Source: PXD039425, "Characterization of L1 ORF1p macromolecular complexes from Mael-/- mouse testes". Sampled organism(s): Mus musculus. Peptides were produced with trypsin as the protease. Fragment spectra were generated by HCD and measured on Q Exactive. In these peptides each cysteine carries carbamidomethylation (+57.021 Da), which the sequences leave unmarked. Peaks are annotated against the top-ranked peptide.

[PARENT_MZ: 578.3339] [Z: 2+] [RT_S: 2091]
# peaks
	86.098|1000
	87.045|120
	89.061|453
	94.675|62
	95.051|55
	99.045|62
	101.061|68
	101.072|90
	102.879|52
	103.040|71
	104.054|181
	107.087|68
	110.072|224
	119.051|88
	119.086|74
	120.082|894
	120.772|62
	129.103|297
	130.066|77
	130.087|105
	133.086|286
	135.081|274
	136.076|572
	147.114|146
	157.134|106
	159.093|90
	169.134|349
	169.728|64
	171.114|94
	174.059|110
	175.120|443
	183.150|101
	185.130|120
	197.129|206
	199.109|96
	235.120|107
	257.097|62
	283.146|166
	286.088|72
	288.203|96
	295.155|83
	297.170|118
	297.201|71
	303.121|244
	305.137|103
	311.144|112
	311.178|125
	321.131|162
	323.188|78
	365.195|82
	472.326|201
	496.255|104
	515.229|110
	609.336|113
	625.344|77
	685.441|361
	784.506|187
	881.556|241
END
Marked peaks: y1 +R at 175.120; y2 +I at 288.203; y4 +AL at 472.326; y6 +NV at 685.441; y7 +V at 784.506; y8 +P at 881.556; b1 +[Acetyl]-M at 174.059; b2-H2O at 257.097; immonium L/I at 86.098; immonium M at 104.054
Peptide matches: {"[Acetyl]-MTPVNVALIR": 0.99}
Molecular formula: C51H90N14O14S | Theoretical neutral mass: 1154.6482 Da | Mass error: +4.4 ppm | Taxon: Mus musculus | Neutral mass: 1154.653 Da | Order taken from the database: N5-V6, A7-L8